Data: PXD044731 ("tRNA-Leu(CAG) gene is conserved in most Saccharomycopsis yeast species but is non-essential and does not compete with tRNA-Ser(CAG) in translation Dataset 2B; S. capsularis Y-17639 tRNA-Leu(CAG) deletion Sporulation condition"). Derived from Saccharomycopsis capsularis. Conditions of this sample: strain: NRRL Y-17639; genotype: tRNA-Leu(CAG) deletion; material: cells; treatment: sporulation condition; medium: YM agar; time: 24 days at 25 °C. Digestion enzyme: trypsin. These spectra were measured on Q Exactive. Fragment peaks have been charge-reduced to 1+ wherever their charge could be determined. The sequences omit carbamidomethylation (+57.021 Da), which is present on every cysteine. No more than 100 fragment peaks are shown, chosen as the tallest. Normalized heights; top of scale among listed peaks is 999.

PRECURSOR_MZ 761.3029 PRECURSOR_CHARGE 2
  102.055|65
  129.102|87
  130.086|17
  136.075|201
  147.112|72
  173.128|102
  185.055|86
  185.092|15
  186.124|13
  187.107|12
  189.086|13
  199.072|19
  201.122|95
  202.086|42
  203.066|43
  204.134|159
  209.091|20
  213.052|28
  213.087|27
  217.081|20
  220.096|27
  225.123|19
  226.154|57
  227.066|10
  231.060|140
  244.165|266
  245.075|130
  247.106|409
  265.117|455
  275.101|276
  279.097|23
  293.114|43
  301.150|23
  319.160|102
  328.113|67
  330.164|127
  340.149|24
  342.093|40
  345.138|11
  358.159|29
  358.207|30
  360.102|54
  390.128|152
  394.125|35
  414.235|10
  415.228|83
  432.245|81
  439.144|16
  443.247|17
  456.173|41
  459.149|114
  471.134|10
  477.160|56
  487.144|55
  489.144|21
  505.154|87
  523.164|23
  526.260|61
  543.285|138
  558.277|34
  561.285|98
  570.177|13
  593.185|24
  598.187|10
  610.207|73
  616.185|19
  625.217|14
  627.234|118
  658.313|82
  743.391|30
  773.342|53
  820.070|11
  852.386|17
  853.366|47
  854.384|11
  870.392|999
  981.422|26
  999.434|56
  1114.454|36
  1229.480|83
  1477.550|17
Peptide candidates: {"EYDDEPDDQGNPK": "confident, 99%"}
Theoretical neutral mass: 1520.5903 Da; Mass error: +0.6 ppm; Cleavages seen: 11 of 12; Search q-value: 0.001; From protein: quinol--cytochrome-c reductase (DASC09_011770, A0AAV5QGE0)
Assigned peaks: {"y1": 147.112, "y2": 244.165, "y3": 358.207, "y4": 415.228, "y5": 543.285, "y6": 658.313, "y7": 773.342, "y8": 870.392, "y9": 999.434, "y10": 1114.454, "y11": 1229.480, "b2": 293.114, "b4": 523.164, "y1-H2O": 129.102, "y1-NH3": 130.086, "y2-H2O": 226.154, "y5-NH3": 526.260, "y8-H2O": 852.386, "y8-NH3": 853.366, "y9-H2O": 981.422, "b2-H2O": 275.101, "b3-H2O": 390.128, "b4-H2O": 505.154, "a1": 102.055, "a2": 265.117, "internal PD-CO": 185.092, "internal DD-CO": 203.066, "internal PD": 213.087, "internal DE-CO": 217.081, "internal DE-H2O": 227.066, "internal DD": 231.060, "internal DE": 245.075, "internal YD": 279.097, "internal PDD": 328.113, "internal DDE-H2O": 342.093, "internal DDE": 360.102, "internal YDD": 394.125, "internal PDDQ": 456.173, "internal PDDQGN": 627.234, "imm(Y)": 136.075}